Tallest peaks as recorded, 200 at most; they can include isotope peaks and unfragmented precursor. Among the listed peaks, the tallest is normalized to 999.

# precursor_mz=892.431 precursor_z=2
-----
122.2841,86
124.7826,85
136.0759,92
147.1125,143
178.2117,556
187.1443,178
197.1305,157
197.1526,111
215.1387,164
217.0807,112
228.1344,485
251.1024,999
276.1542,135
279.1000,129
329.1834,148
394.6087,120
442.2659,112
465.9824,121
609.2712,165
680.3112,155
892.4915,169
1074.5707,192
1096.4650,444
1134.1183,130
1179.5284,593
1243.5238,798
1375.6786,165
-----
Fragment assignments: 147.1125 -> y1+ | 187.1443 -> a2+ | 197.1305 -> b2-H2O+ | 215.1387 -> b2+ | 276.1542 -> y2+ | 329.1834 -> int TLN | 442.2659 -> b4+ | 609.2712 -> y4+ | 680.3112 -> y5+ | 1096.4650 -> y9+ | 1179.5284 -> y10-CH4SO+ | 1243.5238 -> y10+
Top hit: ITLNVFDETAAWM(ox)EK (confidence 99%)
Mods: oxidation on M13; Calculated mass: 1782.8498 Da; Share of listed intensity explained: 47%; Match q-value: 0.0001; Measured neutral mass: 1782.847 Da; Order taken from the database: I1-T2, L3-N4, D7-A10, W12-M13

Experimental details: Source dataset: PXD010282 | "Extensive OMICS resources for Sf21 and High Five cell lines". Species in the dataset: Spodoptera frugiperda and Trichoplusia ni. Experimental condition: strain: High Five; material: cells; extract: tryptic peptides, high pH reversed-phase prefractionated; method: MaxQuant Andromeda peak list, HCD FTMS. Proteolytic enzyme: trypsin. Processing: isotope clusters collapsed and converted to charge 1; other peaks left as measured.